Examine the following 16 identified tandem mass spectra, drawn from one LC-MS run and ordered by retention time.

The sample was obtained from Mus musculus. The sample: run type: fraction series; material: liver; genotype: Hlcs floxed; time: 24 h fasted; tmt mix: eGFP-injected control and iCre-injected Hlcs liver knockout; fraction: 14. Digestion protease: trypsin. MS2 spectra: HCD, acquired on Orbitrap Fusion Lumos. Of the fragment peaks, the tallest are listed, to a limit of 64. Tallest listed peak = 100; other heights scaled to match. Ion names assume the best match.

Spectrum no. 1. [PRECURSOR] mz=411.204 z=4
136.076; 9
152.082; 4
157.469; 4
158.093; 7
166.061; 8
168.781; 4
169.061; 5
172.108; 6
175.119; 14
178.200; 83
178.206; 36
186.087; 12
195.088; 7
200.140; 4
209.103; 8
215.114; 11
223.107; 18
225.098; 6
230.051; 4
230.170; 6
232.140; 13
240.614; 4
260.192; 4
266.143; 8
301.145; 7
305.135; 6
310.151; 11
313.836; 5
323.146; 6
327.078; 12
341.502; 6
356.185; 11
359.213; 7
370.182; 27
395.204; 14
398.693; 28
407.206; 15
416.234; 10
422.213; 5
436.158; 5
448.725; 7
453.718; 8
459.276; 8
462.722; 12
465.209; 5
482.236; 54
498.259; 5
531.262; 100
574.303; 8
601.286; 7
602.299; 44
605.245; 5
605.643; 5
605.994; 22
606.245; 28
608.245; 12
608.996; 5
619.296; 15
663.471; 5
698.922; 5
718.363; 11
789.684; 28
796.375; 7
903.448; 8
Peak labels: immonium Y (136.076) | y1-NH3 (158.093) | y1 (175.119) | internal-GQ (186.087) | internal-HG (195.088) | internal-AH (209.103) | y2-NH3 (215.114) | internal-HS (225.098) | cleaved tag (230.170) | y2 (232.140) | y5-H2O(2+) (301.145) | y5(2+) (310.151) | internal-HGQ (323.146) | b1 (359.213) | b5(2+) (370.182) | y3 (395.204) | b6(2+) (398.693) | b2 (416.234) | internal-HGQV (422.213) | b7-H2O(2+) (453.718) | b7(2+) (462.722) | y4-NH3 (465.209) | y4 (482.236) | b3 (531.262) | a4 (574.303) | y5-H2O (601.286) | b4 (602.299) | y5 (619.296) | y6 (718.363) | b6 (796.375) | y8 (903.448)
Putative peptide: [+229.1629]-EGDAHGQVHSYGR (0.99)

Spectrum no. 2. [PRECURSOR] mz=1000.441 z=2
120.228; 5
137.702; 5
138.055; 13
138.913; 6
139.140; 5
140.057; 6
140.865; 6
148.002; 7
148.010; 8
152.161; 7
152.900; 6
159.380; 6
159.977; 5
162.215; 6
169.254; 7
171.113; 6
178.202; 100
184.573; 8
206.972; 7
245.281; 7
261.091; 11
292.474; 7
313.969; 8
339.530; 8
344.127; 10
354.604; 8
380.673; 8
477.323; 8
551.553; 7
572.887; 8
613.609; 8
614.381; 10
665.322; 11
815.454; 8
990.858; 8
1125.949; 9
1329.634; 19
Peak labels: b2 (261.091) | b3-H2O (344.127) | y2 (477.323) | y3 (614.381) | y5 (815.454) | y10-CH4SO (1329.634)
Putative peptide: [+42.0106]-AM[+15.9949]TGSTPC[+57.0215]SSM[+15.9949]SNHTK[+229.1629] (0.90)

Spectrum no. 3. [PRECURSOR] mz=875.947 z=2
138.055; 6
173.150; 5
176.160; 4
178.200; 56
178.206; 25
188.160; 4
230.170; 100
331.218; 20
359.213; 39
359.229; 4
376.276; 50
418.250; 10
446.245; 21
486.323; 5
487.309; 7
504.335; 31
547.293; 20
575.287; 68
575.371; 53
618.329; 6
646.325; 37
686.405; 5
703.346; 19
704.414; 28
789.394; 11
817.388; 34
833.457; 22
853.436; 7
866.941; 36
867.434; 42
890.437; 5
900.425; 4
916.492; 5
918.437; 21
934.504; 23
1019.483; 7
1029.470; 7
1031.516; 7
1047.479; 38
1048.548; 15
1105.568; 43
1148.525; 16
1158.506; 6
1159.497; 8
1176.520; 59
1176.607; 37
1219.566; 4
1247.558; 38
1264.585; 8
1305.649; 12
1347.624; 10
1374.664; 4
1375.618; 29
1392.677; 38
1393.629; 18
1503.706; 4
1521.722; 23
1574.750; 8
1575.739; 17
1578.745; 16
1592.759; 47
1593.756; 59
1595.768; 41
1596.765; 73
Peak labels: cleaved tag (230.170) | a1 (331.218) | b1 (359.213) | y1 (376.276) | a2 (418.250) | b2 (446.245) | y2-H2O (486.323) | y2-NH3 (487.309) | y2 (504.335) | a3 (547.293) | b3 (575.287) | y3 (575.371) | a4 (618.329) | b4 (646.325) | y4-H2O (686.405) | b5 (703.346) | y4 (704.414) | a6 (789.394) | b6 (817.388) | y5 (833.457) | p-H2O(2+) (866.941) | p-NH3(2+) (867.434) | a7 (890.437) | b7-H2O (900.425) | y6-H2O (916.492) | b7 (918.437) | y6 (934.504) | a8 (1019.483) | b8-H2O (1029.470) | y7-NH3 (1031.516) | b8 (1047.479) | y7 (1048.548) | y8 (1105.568) | a9 (1148.525) | b9-H2O (1158.506) | b9-NH3 (1159.497) | b9 (1176.520) | y9 (1176.607) | a10 (1219.566) | b10 (1247.558) | y10 (1305.649) | a11 (1347.624) | y11-H2O (1374.664) | b11 (1375.618) | y11 (1392.677)
Putative peptide: [+229.1629]-ESEAGNTEEAQK[+229.1629] (0.99)

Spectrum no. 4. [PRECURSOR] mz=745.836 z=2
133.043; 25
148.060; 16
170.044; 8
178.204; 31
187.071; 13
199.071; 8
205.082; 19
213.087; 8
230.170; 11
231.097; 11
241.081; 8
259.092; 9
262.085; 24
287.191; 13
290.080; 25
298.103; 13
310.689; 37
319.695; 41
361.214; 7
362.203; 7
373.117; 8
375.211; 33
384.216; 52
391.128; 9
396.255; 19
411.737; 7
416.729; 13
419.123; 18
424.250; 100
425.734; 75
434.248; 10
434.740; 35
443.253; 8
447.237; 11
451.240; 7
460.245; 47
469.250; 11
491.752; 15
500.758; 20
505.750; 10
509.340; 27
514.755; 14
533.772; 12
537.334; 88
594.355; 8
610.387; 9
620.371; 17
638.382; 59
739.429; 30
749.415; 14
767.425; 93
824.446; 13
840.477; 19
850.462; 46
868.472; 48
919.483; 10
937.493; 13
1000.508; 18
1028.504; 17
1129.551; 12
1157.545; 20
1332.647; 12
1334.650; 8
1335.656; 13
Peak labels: immonium C(cam) (133.043) | y1 (148.060) | y2-H2O (187.071) | y2 (205.082) | internal-TE-H2O (213.087) | cleaved tag (230.170) | internal-TE (231.097) | internal-EE-H2O (241.081) | internal-EE (259.092) | internal-TC[+57.0215] (262.085) | b1 (287.191) | internal-C[+57.0215]E (290.080) | internal-ETC[+57.0215]-H2O (373.117) | b5-H2O(2+) (375.211) | b5(2+) (384.216) | internal-ETC[+57.0215] (391.128) | a2 (396.255) | internal-C[+57.0215]EE (419.123) | b2 (424.250) | b6-H2O(2+) (425.734) | b6(2+) (434.740) | b7-H2O(2+) (505.750) | a3 (509.340) | b7(2+) (514.755) | b3 (537.334) | a4 (610.387) | b4-H2O (620.371) | b4 (638.382) | a5 (739.429) | b5-H2O (749.415) | b5 (767.425) | a6 (840.477) | b6-H2O (850.462) | b6 (868.472) | a7 (1000.508) | b7 (1028.504) | a8 (1129.551) | b8 (1157.545)
Putative peptide: [+229.1629]-GHLTETC[+57.0215]EEGE (0.99)

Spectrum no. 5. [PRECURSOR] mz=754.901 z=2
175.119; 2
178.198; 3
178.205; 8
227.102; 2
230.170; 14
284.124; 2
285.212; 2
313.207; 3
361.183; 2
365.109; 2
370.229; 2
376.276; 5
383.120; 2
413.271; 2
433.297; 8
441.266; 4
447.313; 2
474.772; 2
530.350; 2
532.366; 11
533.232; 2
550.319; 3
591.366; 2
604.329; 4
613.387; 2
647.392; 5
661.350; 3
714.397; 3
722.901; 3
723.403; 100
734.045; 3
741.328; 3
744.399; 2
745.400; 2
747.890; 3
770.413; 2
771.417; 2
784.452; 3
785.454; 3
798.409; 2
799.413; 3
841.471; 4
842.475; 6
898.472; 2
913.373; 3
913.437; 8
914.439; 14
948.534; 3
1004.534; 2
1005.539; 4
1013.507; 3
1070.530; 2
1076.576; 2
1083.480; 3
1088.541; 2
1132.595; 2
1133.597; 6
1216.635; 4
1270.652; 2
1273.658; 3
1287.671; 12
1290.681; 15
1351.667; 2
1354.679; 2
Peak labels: cleaved tag (230.170) | b2-CH4SO (370.229) | y1 (376.276) | y2 (433.297) | b3-CH4SO (441.266) | y3 (532.366) | b4-CH4SO (604.329) | y4 (647.392) | b5-CH4SO (661.350) | p-CH4SO(2+) (722.901) | y5 (784.452) | b6-CH4SO (798.409) | y6 (841.471) | b7-CH4SO (913.437) | y7 (1004.534) | y9 (1132.595)
Putative peptide: [+229.1629]-M[+15.9949]GAYGHDVGK[+229.1629] (0.90)

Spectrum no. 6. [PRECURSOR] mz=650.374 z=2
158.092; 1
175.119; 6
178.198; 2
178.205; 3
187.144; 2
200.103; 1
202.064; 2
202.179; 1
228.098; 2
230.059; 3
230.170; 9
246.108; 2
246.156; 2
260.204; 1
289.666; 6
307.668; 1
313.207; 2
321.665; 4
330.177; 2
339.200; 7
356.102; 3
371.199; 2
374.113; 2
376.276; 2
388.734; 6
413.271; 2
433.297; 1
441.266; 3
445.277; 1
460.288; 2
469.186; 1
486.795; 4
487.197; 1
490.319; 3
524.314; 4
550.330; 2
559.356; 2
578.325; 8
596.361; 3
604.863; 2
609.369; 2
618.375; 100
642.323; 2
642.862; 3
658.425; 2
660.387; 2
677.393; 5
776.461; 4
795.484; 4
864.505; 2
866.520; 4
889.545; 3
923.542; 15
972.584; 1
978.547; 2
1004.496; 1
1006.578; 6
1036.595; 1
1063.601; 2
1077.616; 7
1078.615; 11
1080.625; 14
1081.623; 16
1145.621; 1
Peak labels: y1-NH3 (158.092) | y1 (175.119) | cleaved tag (230.170) | y2 (246.156) | y3-NH3 (330.177) | b5(2+) (371.199) | b3-CH4SO (441.266) | y4 (460.288) | y5 (559.356) | b4-CH4SO (578.325) | p-CH4SO(2+) (618.375) | b4 (642.323) | y6 (658.425) | b5-CH4SO (677.393) | b6-CH4SO (776.461) | y7 (795.484) | y8 (866.520) | b7-CH4SO (889.545) | y9 (923.542)
Putative peptide: [+229.1629]-M[+15.9949]GAHVVLTAR (0.90)

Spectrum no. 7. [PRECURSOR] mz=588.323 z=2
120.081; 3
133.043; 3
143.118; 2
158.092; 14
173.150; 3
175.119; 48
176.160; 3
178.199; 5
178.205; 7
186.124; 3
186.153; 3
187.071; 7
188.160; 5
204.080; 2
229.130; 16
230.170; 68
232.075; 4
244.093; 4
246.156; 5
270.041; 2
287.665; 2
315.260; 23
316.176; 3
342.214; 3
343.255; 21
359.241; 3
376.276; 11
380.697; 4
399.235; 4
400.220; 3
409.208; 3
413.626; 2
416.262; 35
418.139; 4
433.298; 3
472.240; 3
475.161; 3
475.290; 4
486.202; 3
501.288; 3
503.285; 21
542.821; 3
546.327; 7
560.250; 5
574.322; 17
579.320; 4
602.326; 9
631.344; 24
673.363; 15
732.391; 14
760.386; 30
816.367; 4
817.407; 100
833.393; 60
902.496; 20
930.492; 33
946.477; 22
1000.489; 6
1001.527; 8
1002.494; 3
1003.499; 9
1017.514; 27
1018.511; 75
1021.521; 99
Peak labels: immonium C(cam) (133.043) | y1-NH3 (158.092) | y1 (175.119) | internal-GE (187.071) | internal-C[+57.0215]A-CO (204.080) | y2-NH3 (229.130) | cleaved tag (230.170) | internal-C[+57.0215]A (232.075) | internal-GEG (244.093) | y2 (246.156) | a1 (315.260) | y3-NH3 (342.214) | b1 (343.255) | y3 (359.241) | y4-NH3 (399.235) | y4 (416.262) | internal-C[+57.0215]AGE (418.139) | a2 (475.290) | b2 (503.285) | a3 (546.327) | b3 (574.322) | p-H2O(2+) (579.320) | y6 (602.326) | b4 (631.344) | y7 (673.363) | a5 (732.391) | b5 (760.386) | y8-NH3 (816.367) | b6 (817.407) | y8 (833.393) | a7 (902.496) | b7 (930.492) | b8 (1001.527)
Putative peptide: [+229.1629]-IC[+57.0215]AGEGLAR (0.99)

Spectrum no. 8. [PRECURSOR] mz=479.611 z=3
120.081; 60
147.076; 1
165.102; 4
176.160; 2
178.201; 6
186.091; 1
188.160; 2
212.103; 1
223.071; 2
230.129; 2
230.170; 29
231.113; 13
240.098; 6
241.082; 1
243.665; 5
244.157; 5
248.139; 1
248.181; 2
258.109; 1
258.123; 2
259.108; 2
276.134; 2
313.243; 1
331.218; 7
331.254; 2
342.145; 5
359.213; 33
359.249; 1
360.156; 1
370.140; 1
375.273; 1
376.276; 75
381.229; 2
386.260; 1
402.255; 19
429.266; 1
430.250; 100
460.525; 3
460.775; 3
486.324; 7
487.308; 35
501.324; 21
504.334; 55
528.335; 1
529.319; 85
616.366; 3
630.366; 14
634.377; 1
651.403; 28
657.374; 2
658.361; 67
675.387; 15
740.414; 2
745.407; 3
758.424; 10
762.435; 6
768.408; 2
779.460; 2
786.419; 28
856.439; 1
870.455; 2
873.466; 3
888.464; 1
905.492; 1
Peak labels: immonium F (120.081) | cleaved tag (230.170) | internal-EQ-H2O (240.098) | y2-NH3(2+) (244.157) | internal-QF-CO (248.139) | internal-EQ (258.109) | internal-QF (276.134) | a1 (331.218) | b1 (359.213) | y1-NH3 (359.249) | y1 (376.276) | a2 (402.255) | b2 (430.250) | y2-H2O (486.324) | y2-NH3 (487.308) | a3 (501.324) | y2 (504.334) | b3 (529.319) | a4 (630.366) | y3-NH3 (634.377) | y3 (651.403) | b4 (658.361) | a5 (758.424) | y4-NH3 (762.435) | b5-H2O (768.408) | y4 (779.460) | b5 (786.419)
Putative peptide: [+229.1629]-EAVEQFQK[+229.1629] (0.99)

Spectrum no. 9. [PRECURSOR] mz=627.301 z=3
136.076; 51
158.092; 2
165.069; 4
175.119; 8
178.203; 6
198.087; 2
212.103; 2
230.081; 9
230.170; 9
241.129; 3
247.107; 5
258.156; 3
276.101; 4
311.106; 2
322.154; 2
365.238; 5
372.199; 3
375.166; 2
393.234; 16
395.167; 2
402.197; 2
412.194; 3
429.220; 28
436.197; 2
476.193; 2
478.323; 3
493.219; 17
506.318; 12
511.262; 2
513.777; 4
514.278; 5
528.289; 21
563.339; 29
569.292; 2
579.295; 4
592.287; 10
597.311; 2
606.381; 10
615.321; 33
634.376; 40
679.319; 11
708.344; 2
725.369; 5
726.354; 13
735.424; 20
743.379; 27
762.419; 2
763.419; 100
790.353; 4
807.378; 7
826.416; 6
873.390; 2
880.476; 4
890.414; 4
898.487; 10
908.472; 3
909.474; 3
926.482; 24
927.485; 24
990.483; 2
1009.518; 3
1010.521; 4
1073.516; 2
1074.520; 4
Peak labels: immonium Y (136.076) | y1-NH3 (158.092) | y1 (175.119) | cleaved tag (230.170) | y2-CH4SO (258.156) | internal-M[+15.9949]Q (276.101) | internal-YM[+15.9949] (311.106) | y2 (322.154) | a1 (365.238) | y3-CH4SO (372.199) | b1 (393.234) | y4-CH4SO (429.220) | y3 (436.197) | y4-NH3 (476.193) | a2 (478.323) | y4 (493.219) | b2 (506.318) | y5-CH4SO (528.289) | b3 (563.339) | y5 (592.287) | a4 (606.381) | y6-CH4SO (615.321) | b4 (634.376) | y6 (679.319) | a5 (735.424) | y7-CH4SO (743.379) | b5 (763.419) | y7-NH3 (790.353) | y7 (807.378) | y8-CH4SO (890.414) | a6 (898.487) | b6-H2O (908.472) | b6 (926.482) | b6 M+1 (927.485) | b7-CH4SO (1009.518) | b7-CH4SO M+1 (1010.521) | b7 (1073.516)
Putative peptide: [+229.1629]-YLGAEYM[+15.9949]QSVGNM[+15.9949]R (0.99)

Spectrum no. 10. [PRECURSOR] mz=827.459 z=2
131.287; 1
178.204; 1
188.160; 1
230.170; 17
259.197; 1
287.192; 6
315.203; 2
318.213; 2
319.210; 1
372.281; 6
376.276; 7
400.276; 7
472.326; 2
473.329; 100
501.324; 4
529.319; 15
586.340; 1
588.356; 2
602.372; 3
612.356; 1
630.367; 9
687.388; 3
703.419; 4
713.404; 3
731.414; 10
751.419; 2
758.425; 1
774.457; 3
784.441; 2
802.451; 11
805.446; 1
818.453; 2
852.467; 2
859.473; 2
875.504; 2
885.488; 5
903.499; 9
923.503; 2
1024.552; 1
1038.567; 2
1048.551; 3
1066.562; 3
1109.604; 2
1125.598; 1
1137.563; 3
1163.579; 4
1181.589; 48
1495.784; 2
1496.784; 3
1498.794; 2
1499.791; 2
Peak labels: cleaved tag (230.170) | a1 (259.197) | b1 (287.192) | a2 (372.281) | y1 (376.276) | b2 (400.276) | y2 (473.329) | a3 (501.324) | b3 (529.319) | y3 (588.356) | a4 (602.372) | b4-H2O (612.356) | b4 (630.367) | a5 (703.419) | b5-H2O (713.404) | b5 (731.414) | y4 (751.419) | a6 (774.457) | b6-H2O (784.441) | b6 (802.451) | p-H2O(2+) (818.453) | y5 (852.467) | a7 (875.504) | b7-H2O (885.488) | b7 (903.499) | y6 (923.503) | y7 (1024.552) | a8 (1038.567) | b8-H2O (1048.551) | b8 (1066.562) | y8 (1125.598) | b9-H2O (1163.579) | b9 (1181.589)
Putative peptide: [+229.1629]-GLETTATYDPK[+229.1629] (0.99)

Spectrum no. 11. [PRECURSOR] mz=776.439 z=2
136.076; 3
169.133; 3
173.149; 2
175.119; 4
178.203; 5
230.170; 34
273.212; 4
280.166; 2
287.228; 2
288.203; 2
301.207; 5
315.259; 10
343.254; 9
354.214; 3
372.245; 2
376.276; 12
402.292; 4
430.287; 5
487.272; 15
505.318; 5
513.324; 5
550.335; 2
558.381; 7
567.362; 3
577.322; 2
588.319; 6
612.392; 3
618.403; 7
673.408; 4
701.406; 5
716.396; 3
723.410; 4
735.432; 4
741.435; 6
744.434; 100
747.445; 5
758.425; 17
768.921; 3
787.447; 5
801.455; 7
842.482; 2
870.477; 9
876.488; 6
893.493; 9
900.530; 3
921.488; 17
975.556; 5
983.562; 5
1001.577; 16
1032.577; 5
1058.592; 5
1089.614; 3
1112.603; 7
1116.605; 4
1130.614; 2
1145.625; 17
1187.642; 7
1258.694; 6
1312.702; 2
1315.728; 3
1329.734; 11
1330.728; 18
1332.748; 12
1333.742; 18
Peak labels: cleaved tag (230.170) | a1 (315.259) | b1 (343.254) | y1 (376.276) | a2 (402.292) | b2 (430.287) | y2 (505.318) | b3-CH4SO (513.324) | b3 (577.322) | b4-CH4SO (612.392) | y3 (618.403) | b5-CH4SO (741.435) | y4 (747.445) | b6-CH4SO (870.477) | y5 (876.488) | y6 (975.556) | b7-CH4SO (983.562) | y7-CH4SO (1058.592) | b8-CH4SO (1112.603) | y8-CH4SO (1145.625)
Putative peptide: [+229.1629]-ISM[+15.9949]VEELEK[+229.1629] (0.90)
Likely interfering peptide: [+229.1629]-AADTIGYPVM[+15.9949]IR, charge 2, m/z 776.42; its peaks: y1 (175.119) | y2 (288.203) | b2 (372.245) | b3 (487.272) | b4 (588.319) | b5 (701.406) | b6 (758.425) | b7 (921.488)

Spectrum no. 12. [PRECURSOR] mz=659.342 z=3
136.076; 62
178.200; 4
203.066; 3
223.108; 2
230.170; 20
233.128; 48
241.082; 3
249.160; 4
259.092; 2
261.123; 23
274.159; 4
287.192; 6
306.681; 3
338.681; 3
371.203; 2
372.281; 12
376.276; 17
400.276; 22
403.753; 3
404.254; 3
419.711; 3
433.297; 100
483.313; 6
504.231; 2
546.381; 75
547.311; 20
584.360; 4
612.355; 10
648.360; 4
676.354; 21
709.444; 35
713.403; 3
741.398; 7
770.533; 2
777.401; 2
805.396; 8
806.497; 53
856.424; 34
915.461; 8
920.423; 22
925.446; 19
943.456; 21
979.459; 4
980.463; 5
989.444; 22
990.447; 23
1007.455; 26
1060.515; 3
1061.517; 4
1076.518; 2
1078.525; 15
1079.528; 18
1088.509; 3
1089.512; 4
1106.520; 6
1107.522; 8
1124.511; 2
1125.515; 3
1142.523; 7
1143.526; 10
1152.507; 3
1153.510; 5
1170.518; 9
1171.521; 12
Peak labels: immonium Y (136.076) | internal-DS (203.066) | cleaved tag (230.170) | internal-YP-CO (233.128) | internal-EE-H2O (241.082) | internal-EE (259.092) | internal-YP (261.123) | b1 (287.192) | a2 (372.281) | y1 (376.276) | b2 (400.276) | y5(2+) (403.753) | y5(2+) M+1 (404.254) | y2 (433.297) | b3-CH4SO (483.313) | y3 (546.381) | b3 (547.311) | b4-CH4SO (612.355) | a4 (648.360) | b4 (676.354) | y4 (709.444) | b5-CH4SO (741.398) | a5 (777.401) | b5 (805.396) | y5 (806.497) | b6-CH4SO (856.424) | b6 (920.423) | b7-CH4SO (943.456) | a7 (979.459) | a7 M+1 (980.463) | b7-H2O (989.444) | b7-H2O M+1 (990.447) | b7 (1007.455) | b8-CH4SO (1106.520) | b8-CH4SO M+1 (1107.522) | a8 (1142.523) | a8 M+1 (1143.526) | b8-H2O (1152.507) | b8-H2O M+1 (1153.510) | b8 (1170.518) | b8 M+1 (1171.521)
Putative peptide: [+229.1629]-GIM[+15.9949]EEDSYPYIGK[+229.1629] (0.99)

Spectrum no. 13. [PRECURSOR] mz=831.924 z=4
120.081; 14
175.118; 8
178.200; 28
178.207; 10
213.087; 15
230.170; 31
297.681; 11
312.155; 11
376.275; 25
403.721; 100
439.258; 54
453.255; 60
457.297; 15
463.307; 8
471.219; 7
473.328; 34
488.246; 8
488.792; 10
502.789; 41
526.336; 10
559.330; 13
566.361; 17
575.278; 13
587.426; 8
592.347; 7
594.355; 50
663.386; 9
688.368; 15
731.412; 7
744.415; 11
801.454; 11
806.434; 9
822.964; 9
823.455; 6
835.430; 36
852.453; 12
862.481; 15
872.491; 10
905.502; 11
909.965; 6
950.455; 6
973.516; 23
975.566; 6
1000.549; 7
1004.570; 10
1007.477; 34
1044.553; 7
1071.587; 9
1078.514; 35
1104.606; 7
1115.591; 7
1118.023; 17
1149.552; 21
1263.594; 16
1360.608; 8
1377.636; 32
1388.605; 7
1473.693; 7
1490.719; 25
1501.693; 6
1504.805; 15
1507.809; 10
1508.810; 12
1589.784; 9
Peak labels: immonium F (120.081) | cleaved tag (230.170) | y1 (376.275) | y2 (473.328) | b6(2+) (526.336) | b1 (587.426) | y4 (731.412) | b10(2+) (744.415) | b12(2+) (852.453) | b13(2+) (909.965) | b17(2+) (1118.023)
Putative peptide: [+229.1629]-K[+229.1629]PQPAAGYTDSEDEGDDLFVEEPK[+229.1629] (0.90)

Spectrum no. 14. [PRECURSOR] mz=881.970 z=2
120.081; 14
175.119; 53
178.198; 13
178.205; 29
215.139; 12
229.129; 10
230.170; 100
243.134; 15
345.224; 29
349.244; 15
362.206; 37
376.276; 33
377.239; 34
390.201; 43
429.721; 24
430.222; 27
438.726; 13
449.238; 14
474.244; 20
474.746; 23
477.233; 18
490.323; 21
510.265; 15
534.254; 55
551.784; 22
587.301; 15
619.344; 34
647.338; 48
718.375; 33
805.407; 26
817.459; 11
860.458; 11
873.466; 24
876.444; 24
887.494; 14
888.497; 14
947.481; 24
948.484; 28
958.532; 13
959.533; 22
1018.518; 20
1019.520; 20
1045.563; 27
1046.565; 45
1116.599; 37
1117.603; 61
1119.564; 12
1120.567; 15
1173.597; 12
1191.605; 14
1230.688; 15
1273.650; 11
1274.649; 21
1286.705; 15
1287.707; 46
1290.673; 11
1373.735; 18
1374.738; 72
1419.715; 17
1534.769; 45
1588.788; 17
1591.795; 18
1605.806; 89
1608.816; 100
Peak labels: y1 (175.119) | y2-NH3 (229.129) | cleaved tag (230.170) | y3 (345.224) | a1 (362.206) | b1 (390.201) | a2 (449.238) | b2 (477.233) | b3 (534.254) | a4 (619.344) | b4 (647.338) | b5 (718.375) | b6 (805.407) | b7 (876.444) | y9 (887.494) | y9 M+1 (888.497) | b8 (947.481) | b8 M+1 (948.484) | y10 (958.532) | b9 (1018.518) | b9 M+1 (1019.520) | y11 (1045.563) | y12 (1116.599) | b10 (1119.564) | b10 M+1 (1120.567) | y14 (1286.705) | y15 (1373.735)
Putative peptide: [+229.1629]-C[+57.0215]SGIASAAATAVEVAR (0.99)

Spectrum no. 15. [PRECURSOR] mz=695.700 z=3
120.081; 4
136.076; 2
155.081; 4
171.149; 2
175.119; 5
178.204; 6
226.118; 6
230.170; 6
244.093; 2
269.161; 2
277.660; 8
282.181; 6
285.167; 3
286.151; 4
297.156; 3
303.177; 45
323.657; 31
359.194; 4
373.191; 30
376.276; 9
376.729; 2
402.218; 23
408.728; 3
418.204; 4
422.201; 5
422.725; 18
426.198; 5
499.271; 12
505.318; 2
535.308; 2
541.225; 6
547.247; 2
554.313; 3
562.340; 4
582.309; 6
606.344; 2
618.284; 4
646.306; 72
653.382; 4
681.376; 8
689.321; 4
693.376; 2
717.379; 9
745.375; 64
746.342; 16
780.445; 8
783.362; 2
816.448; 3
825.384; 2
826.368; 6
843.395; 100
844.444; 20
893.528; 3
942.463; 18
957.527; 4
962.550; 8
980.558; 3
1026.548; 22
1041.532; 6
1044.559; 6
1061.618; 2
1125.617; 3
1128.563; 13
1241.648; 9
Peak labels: internal-PG (155.081) | y1 (175.119) | internal-PGA (226.118) | cleaved tag (230.170) | internal-DQ (244.093) | y2-H2O (285.167) | y2-NH3 (286.151) | internal-PGAA (297.156) | y2 (303.177) | b2 (402.218) | y3 (418.204) | y8(2+) (422.201) | internal-PGAAE (426.198) | b3 (499.271) | internal-PGAAED (541.225) | y4 (547.247) | b4-CH4SO (582.309) | y5 (618.284) | b4 (646.306) | b5-CH4SO (681.376) | y6 (689.321) | a5 (717.379) | b5 (745.375) | y7 (746.342) | b6-CH4SO (780.445) | a6 (816.448) | y8-H2O (825.384) | y8-NH3 (826.368) | y8 (843.395) | b6 (844.444) | b7-CH4SO (893.528) | y9 (942.463) | b7 (957.527) | b8-CH4SO (980.558) | b8-H2O (1026.548) | y10 (1041.532) | b8 (1044.559) | b9-H2O (1125.617) | y11 (1128.563) | y12 (1241.648)
Putative peptide: [+229.1629]-GDPM[+15.9949]VVLSVVPGAAEDQR (0.99)

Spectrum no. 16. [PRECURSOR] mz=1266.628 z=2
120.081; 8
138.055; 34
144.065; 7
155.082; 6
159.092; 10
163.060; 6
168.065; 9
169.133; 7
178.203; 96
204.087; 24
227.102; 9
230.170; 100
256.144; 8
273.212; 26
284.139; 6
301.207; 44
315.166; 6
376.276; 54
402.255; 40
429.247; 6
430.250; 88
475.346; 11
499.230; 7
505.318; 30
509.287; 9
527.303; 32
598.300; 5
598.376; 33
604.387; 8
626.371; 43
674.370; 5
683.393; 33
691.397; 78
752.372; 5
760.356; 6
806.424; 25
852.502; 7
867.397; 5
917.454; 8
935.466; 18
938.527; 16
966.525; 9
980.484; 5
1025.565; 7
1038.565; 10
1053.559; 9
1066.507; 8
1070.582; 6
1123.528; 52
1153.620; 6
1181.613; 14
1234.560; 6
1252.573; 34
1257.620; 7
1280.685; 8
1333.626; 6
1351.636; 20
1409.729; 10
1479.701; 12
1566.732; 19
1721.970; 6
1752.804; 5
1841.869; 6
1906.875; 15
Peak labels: internal-GP (155.082) | immonium W (159.092) | internal-EP (227.102) | cleaved tag (230.170) | internal-PW-CO (256.144) | a1 (273.212) | internal-PW (284.139) | b1 (301.207) | internal-SQV (315.166) | y1 (376.276) | a2 (402.255) | b2 (430.250) | internal-PWSQ (499.230) | y2 (505.318) | b3-H2O (509.287) | b3 (527.303) | internal-PWSQV (598.300) | a4 (598.376) | b4 (626.371) | y3-NH3 (674.370) | b5 (683.393) | y3 (691.397) | y4 (806.424) | y5-H2O (917.454) | y5 (935.466) | a7 (938.527) | b7 (966.525) | a8 (1025.565) | b8 (1053.559) | y6 (1066.507) | y7 (1123.528) | a9 (1153.620) | b9 (1181.613) | y8-H2O (1234.560) | y8 (1252.573) | p-H2O(2+) (1257.620) | b10 (1280.685) | y9-H2O (1333.626) | y9 (1351.636) | b11 (1409.729) | y10 (1479.701) | y11 (1566.732) | y12 (1752.804) | b15 (1841.869) | y14 (1906.875)
Putative peptide: [+229.1629]-AEPVGPWSQVEGMEDWEK[+229.1629] (0.99)